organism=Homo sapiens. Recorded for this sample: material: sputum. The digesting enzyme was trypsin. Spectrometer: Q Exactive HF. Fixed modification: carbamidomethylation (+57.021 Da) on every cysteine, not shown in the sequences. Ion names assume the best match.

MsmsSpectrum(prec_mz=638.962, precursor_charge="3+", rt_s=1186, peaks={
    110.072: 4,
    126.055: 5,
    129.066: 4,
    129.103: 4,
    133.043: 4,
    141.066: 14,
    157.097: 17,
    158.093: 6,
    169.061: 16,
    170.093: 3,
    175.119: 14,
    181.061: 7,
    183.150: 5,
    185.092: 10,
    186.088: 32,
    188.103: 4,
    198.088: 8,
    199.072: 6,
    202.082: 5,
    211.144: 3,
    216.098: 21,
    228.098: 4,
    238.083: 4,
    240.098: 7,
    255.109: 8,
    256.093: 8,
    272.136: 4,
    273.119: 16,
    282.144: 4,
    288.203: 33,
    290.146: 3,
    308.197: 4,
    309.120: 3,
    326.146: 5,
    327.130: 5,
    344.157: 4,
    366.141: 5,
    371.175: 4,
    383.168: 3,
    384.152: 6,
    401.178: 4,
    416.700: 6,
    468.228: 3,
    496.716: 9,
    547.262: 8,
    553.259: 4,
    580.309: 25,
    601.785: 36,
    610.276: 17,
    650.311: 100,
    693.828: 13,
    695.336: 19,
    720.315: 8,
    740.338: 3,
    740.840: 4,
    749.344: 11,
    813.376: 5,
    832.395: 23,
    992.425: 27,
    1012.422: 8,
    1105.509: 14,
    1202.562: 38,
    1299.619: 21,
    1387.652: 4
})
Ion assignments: 110.07 is imm(H), 133.04 is imm(C(cam)), 157.10 is SP-28 internal, 158.09 is a2, 169.06 is b2-17, 175.12 is y1, 183.15 is PL-28 internal, 185.09 is SP internal, 186.09 is b2, 188.10 is SQ-28 internal, 198.09 is SQ-18 internal, 202.08 is NS internal, 211.14 is PL internal, 216.10 is SQ internal, 255.11 is b3-18, 256.09 is b3-17, 273.12 is b3, 282.14 is y4-17^2, 288.20 is y2, 308.20 is PPL internal, 326.15 is SQQ-18 internal, 344.16 is SQQ internal, 371.18 is PLC internal, 383.17 is b4-18, 384.15 is b4-17, 401.18 is b4, 416.70 is y6^2, 468.23 is PPLC internal, 496.72 is y7^2, 553.26 is y8^2, 580.31 is y4, 601.79 is y9^2, 650.31 is y10^2, 693.83 is y11^2, 695.34 is y5, 720.32 is PPLCHD internal, 749.34 is y12-17^2, 813.38 is y13-17^2, 832.40 is y6, 992.43 is y7, 1105.51 is y8, 1202.56 is y9, 1299.62 is y10
Sequence: ANSQQSPPLCHDYELR [99%]
Modified residues: only the fixed ones; Chemical formula: C80H123N25O28S; Monoisotopic mass: 1913.8690 Da; Share of listed intensity explained: 83%; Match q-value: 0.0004; Source protein: Mucin-5B (MUC5B, Q9HC84); Species: Homo sapiens; Measured neutral mass: 1913.864 Da